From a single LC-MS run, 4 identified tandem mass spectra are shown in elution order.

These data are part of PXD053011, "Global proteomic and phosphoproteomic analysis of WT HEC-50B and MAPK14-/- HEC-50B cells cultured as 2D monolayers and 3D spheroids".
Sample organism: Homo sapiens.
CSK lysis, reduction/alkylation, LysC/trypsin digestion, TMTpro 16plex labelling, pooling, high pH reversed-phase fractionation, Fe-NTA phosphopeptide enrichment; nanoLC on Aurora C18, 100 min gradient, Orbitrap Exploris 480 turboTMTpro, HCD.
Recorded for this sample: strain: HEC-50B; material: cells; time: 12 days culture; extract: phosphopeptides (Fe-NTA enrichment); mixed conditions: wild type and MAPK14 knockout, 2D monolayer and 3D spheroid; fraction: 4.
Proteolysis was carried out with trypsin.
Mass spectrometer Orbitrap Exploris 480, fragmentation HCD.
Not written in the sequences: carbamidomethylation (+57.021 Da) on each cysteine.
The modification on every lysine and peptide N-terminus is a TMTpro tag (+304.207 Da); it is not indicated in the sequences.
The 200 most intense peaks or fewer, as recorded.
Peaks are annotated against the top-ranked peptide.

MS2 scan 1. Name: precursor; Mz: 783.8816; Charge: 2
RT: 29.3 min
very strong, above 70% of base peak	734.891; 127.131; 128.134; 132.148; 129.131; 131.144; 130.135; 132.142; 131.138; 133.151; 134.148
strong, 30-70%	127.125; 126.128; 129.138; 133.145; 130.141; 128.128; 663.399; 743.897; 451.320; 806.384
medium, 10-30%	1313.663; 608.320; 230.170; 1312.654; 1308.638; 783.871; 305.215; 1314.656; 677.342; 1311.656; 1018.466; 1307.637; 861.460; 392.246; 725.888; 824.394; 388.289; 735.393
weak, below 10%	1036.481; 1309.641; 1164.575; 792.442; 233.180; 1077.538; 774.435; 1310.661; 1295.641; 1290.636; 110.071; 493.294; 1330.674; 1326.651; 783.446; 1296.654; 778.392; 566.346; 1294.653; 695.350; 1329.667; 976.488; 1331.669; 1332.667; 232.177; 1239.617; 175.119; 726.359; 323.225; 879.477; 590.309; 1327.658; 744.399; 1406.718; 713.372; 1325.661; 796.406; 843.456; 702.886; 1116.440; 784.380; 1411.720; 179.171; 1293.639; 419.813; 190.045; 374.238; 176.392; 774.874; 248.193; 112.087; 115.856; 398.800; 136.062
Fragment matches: y1 +K 451.320, y2 +D 566.346, y3 +P 663.399, y4 +E 792.442, b1 +S 392.246, b2 +T 493.294, b3 +D 608.320, b7 1116.440, y4-18 774.435, y5-98 861.460, y6-98 976.488, y7-98 1077.538, b3-18 590.309, b4-98 677.342, b5-98 806.384, b7-98 1018.466, prec-98^2 734.891, prec-18^2 774.874, cleaved tag 305.215, reporter ion 126.128, reporter ion 127.125, reporter ion 127.131, reporter ion 128.128, reporter ion 128.134, reporter ion 129.131, reporter ion 129.138, reporter ion 130.135, reporter ion 130.141, reporter ion 131.138, reporter ion 131.144, reporter ion 132.142, reporter ion 132.148, reporter ion 133.145, reporter ion 133.151, reporter ion 134.148, prec-98^2 13C 735.393
Shortlist:
* STDS[+79.9663]EPDK (prob. 0.99)
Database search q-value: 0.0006
Taxon: Homo sapiens
Precursor neutral mass: 1565.749 Da

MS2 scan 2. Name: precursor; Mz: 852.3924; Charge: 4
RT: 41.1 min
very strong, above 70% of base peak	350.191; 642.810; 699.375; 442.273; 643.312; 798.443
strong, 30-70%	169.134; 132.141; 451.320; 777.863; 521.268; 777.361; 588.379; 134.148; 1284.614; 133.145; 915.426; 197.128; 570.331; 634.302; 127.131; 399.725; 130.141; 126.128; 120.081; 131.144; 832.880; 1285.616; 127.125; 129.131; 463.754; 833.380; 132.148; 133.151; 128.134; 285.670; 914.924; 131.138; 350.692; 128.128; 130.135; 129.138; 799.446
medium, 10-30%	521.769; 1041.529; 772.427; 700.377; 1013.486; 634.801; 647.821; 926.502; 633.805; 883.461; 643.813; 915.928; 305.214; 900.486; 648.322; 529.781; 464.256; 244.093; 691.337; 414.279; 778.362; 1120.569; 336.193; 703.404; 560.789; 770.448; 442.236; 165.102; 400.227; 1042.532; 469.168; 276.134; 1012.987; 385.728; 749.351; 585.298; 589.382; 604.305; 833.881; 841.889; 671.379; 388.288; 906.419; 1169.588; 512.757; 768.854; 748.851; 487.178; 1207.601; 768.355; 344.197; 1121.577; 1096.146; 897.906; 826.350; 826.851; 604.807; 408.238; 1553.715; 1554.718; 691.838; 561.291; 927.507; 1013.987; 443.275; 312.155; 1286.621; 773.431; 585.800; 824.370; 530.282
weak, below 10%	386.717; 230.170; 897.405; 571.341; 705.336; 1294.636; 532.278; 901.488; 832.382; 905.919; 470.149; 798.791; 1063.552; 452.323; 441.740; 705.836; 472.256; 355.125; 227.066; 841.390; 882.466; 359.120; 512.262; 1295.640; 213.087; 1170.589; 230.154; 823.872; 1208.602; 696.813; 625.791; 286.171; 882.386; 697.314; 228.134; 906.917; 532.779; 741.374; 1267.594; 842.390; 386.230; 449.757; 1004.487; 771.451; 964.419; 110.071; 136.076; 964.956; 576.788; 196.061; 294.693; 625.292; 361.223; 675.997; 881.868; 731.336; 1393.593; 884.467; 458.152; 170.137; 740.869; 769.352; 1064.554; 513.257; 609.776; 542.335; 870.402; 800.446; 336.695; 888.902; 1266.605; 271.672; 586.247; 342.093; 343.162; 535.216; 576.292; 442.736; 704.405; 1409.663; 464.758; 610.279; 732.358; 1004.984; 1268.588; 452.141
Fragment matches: y1 +K 451.320, y2 +H 588.379, y2^2 294.693, y3 +D 703.404, y4 +S[+79.9663] 870.402, y7^2 +GYQ 609.776, y9^2 +SS 696.813, y12^2 +GSD 826.350, b1 +H 442.273, b2 +Q 570.331, b2^2 285.670, b3 +E 699.375, b3^2 350.191, b4 +V 798.443, b4^2 399.725, b5 +Q 926.502, b5^2 463.754, b6 +D 1041.529, b6^2 521.268, b7 +Q 1169.588, b7^2 585.298, b8 +D 1284.614, b8^2 642.810, b9^2 +P 691.337, b10^2 +V 740.869, y4-98 772.427, y4-98^2 386.717, y5-98 900.486, y6-98 1063.552, y6-98^2 532.278, y7-98 1120.569, y7-98^2 560.789, y8-98 1207.601, y8-98^2 604.305, y9-98 1294.636, y9-98^2 647.821, y10-98 1409.663, y10-98^2 705.336, y11-98^2 748.851, y12-98 1553.715, y12-98^2 777.361, y13-98^2 841.390, y13-17^2 881.868, y14-98^2 914.924, y16-98^2 1012.987, b6-18^2 512.262, b6-17^2 512.757, b7-18^2 576.292, b7-17^2 576.788, b8-18 1266.605, b8-17 1267.594, b8-18^2 633.805, b8-17^2 634.302, b10-17^2 732.358, a1 414.279, a2 542.335, a3 671.379, a4 770.448, int. PV-28 169.134, int. PV 197.128, int. DP 213.087, int. VQ 228.134, int. QD 244.093, int. FQ 276.134, int. DPV 312.155, int. VQD 343.162, int. PVF 344.197, int. DQD 359.120, int. PVFQ 472.256, int. QDQD 487.178, imm(H) 110.071, imm(F) 120.081, imm(Y) 136.076, cleaved tag 305.214, reporter ion 126.128, reporter ion 127.125, reporter ion 127.131, reporter ion 128.128, reporter ion 128.134, reporter ion 129.131, reporter ion 129.138, reporter ion 130.135, reporter ion 130.141, reporter ion 131.138, reporter ion 131.144, reporter ion 132.141, reporter ion 132.148, reporter ion 133.145, reporter ion 133.151, reporter ion 134.148, int. PV-28 13C 170.137, b2^2 13C 286.171, b3^2 13C 350.692, b4^2 13C 400.227, b1 13C 443.275, y1 13C 452.323, b5^2 13C 464.256, b5^2 13C2 464.758, b6-17^2 13C 513.257, b6^2 13C 521.769, y6-98^2 13C 532.779, y7-98^2 13C 561.291, b7^2 13C 585.800, y2 13C 589.382, y8-98^2 13C 604.807, y7^2 13C 610.279, b8-17^2 13C 634.801, b8^2 13C 643.312, b8^2 13C2 643.813, y9-98^2 13C 648.322, b9^2 13C 691.838, y9^2 13C 697.314, b3 13C 700.377, y3 13C 704.405, y10-98^2 13C 705.836, b10^2 13C 741.374, y11-98^2 13C 749.351, a4 13C 771.451, y4-98 13C 773.431, y12-98^2 13C 777.863, y12-98^2 13C2 778.362, b4 13C 799.446, b4 13C2 800.446, y12^2 13C 826.851, y13-98^2 13C 841.889, y13-98^2 13C2 842.390, y5-98 13C 901.488, y14-98^2 13C 915.426, y14-98^2 13C2 915.928, b5 13C 927.507, y16-98^2 13C 1013.486, y16-98^2 13C2 1013.987, b6 13C 1042.532, y6-98 13C 1064.554, y7-98 13C 1121.577, b7 13C 1170.589, y8-98 13C 1208.602, b8-17 13C 1268.588, b8 13C 1285.616, b8 13C2 1286.621, y9-98 13C 1295.640, y12-98 13C 1554.718
Shortlist:
* HQEVQDQDPVFQGSDSSGYQS[+79.9663]DHK (prob. 0.99)
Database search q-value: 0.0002
Taxon: Homo sapiens
Precursor neutral mass: 3405.540 Da

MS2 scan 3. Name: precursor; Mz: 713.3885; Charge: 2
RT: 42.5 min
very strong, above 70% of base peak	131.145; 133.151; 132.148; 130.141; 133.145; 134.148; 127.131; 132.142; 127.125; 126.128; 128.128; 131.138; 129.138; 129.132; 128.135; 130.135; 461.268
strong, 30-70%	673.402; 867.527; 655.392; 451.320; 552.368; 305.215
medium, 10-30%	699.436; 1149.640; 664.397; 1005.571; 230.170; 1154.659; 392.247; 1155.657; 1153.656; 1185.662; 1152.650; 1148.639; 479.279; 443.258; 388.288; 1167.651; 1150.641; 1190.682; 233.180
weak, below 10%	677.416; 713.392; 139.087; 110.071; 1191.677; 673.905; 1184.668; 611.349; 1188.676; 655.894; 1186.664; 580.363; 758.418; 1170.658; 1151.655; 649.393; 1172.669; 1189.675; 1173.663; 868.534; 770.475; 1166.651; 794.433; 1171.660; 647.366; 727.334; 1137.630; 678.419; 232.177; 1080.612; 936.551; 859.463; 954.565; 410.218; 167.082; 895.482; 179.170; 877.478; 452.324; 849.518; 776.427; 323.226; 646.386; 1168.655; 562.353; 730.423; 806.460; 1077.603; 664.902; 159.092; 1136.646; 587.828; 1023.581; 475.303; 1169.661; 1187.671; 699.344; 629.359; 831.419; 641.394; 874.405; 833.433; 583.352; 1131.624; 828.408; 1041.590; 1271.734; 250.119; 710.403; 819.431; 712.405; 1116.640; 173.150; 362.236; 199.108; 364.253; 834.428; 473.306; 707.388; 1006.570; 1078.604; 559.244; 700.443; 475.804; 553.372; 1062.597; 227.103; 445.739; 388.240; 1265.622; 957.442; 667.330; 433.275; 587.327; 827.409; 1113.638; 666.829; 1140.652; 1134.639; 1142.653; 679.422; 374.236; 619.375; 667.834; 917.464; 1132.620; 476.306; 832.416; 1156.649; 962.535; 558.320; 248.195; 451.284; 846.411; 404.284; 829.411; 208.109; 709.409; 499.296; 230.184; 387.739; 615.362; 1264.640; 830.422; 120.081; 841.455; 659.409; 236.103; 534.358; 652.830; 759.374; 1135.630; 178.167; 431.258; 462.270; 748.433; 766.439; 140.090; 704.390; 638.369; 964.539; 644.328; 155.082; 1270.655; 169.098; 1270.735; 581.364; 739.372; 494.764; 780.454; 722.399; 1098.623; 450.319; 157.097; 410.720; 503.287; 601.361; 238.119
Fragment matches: y1 +K 451.320, y2 +T 552.368, y3 +F 699.436, y4 +A 770.475, y5 +P 867.527, b1 +S 392.247, b2 +S[+79.9663] 559.244, b4 +PA 727.334, b5 +F 874.405, y2-18 534.358, y5-18 849.518, y6-98 936.551, b2-98 461.268, b3-98 558.320, b4-98 629.359, b5-98 776.427, b6-98 877.478, b6-18 957.442, a1 364.253, a4 699.344, a5 846.411, prec-98^2 664.397, imm(F) 120.081, cleaved tag 305.215, reporter ion 126.128, reporter ion 127.125, reporter ion 127.131, reporter ion 128.128, reporter ion 128.135, reporter ion 129.132, reporter ion 129.138, reporter ion 130.135, reporter ion 130.141, reporter ion 131.138, reporter ion 131.145, reporter ion 132.142, reporter ion 132.148, reporter ion 133.145, reporter ion 133.151, reporter ion 134.148, y1 13C 452.324, b2-98 13C 462.270, y2 13C 553.372, prec-98^2 13C 664.902, y3 13C 700.443, y5 13C 868.534
Shortlist:
* SS[+79.9663]PAFTK (prob. 0.99)
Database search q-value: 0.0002
Taxon: Homo sapiens
Precursor neutral mass: 1424.762 Da

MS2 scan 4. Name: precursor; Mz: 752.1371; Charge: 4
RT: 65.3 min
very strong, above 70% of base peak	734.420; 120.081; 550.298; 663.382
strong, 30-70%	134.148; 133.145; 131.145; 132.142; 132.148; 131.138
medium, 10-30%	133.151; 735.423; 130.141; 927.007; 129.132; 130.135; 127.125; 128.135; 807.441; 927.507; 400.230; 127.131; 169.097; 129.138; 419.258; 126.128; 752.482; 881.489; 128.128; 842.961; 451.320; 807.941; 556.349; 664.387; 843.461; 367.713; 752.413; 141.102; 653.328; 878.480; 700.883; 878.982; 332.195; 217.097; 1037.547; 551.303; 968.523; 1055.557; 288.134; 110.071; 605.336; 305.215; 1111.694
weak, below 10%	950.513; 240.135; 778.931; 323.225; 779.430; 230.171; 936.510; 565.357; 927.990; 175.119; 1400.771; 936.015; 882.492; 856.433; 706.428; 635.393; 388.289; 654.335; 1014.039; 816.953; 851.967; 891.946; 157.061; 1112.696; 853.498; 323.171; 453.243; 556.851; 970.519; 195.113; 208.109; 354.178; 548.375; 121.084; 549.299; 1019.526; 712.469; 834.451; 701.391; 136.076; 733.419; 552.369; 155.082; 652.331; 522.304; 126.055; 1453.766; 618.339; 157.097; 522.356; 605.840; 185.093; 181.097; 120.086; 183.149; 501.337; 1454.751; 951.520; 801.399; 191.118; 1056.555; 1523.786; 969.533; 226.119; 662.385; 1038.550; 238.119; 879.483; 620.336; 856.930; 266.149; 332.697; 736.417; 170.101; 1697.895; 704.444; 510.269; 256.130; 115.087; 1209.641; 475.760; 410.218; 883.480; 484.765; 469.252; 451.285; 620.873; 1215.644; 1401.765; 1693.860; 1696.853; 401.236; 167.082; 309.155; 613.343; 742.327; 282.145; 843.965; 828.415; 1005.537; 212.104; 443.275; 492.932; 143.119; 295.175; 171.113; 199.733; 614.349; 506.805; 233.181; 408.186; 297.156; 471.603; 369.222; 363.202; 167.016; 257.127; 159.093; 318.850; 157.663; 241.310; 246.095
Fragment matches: y1 +R 175.119, y3 +PQ 400.230, y7^2 605.336, y12^2 856.433, y13^2 +A 891.946, b1 +N 419.258, b2 +M 550.298, b3 +L 663.382, b4 +A 734.420, b5 +F 881.489, b6 +S 968.523, b7 +S 1055.557, y4-98 469.252, y5-98^2 451.285, y7-98 1111.694, y7-98^2 556.349, y8-98^2 620.873, y9-98 1400.771, y9-98^2 700.883, y11-98^2 778.931, y12-18 1693.860, y12-98^2 807.441, y13-98^2 842.961, y14-98^2 878.480, y15-98^2 927.007, y16-98^2 970.519, y17-98^2 1014.039, b6-18 950.513, b7-18 1037.547, a2 522.304, a3 635.393, a4 706.428, a5 853.498, int. PA-28 141.102, int. GV 157.097, int. SP-18 167.082, int. PA 169.097, int. SP 185.093, int. PQ 226.119, int. SPA-18 238.119, int. PAA 240.135, int. SPA 256.130, int. AAGG 257.127, int. PAAG 297.156, int. LAF 332.195, int. PAAGG 354.178, int. PAAGGV 453.243, imm(F) 120.081, cleaved tag 305.215, reporter ion 126.128, reporter ion 127.125, reporter ion 127.131, reporter ion 128.128, reporter ion 128.135, reporter ion 129.132, reporter ion 129.138, reporter ion 130.135, reporter ion 130.141, reporter ion 131.138, reporter ion 131.145, reporter ion 132.142, reporter ion 132.148, reporter ion 133.145, reporter ion 133.151, reporter ion 134.148, imm(F) 13C 121.084, int. PA 13C 170.101, y3 13C 401.236, b2 13C 551.303, y7-98^2 13C 556.851, y7^2 13C 605.840, b3 13C 664.387, y9-98^2 13C 701.391, b4 13C 735.423, y11-98^2 13C 779.430, y12-98^2 13C 807.941, y13-98^2 13C 843.461, y13-98^2 13C2 843.965, y12^2 13C 856.930, y14-98^2 13C 878.982, y14-98^2 13C2 879.483, b5 13C 882.492, y15-98^2 13C 927.507, b6-18 13C 951.520, b6 13C 969.533, b7-18 13C 1038.550, b7 13C 1056.555, y7-98 13C 1112.696, y9-98 13C 1401.765
Shortlist:
* NMLAFSSPAAGGVCEPLKS[+79.9663]PQR (prob. 0.99)
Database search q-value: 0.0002
Taxon: Homo sapiens
Precursor neutral mass: 3004.519 Da